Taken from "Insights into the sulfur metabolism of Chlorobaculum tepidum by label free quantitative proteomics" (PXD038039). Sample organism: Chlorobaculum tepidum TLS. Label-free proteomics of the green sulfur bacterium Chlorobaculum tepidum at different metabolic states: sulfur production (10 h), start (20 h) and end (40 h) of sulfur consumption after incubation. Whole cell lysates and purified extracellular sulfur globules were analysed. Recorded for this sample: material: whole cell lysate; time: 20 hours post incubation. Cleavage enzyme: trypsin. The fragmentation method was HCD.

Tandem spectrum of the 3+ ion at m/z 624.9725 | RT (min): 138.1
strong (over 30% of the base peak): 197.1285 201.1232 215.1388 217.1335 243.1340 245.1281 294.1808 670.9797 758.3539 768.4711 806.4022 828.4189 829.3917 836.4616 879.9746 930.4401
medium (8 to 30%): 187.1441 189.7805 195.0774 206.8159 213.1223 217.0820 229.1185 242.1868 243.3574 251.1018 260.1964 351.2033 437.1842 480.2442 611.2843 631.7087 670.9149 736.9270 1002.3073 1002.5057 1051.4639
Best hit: ELIKDADSATAFMEGFK, probability 99%
Modified residues: none
Molecular formula: C83H129N19O28S
Share of listed intensity explained: 34%
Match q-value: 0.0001
Protein: GTP pyrophosphokinase (relA, Q8KC80)
Location: 372-388
Taxon: Chlorobaculum tepidum
Measured neutral mass: 1871.896 Da
Order taken from the database: E1-L2, I3-A9, F16-K17
Fragment assignments:
* 758.3539 = y6
* 829.3917 = y7
* 215.1388 = a2
* 930.4401 = y8
* 243.1340 = b2
* 294.1808 = y2
* 611.2843 = y5
* 480.2442 = y4
* 351.2033 = y3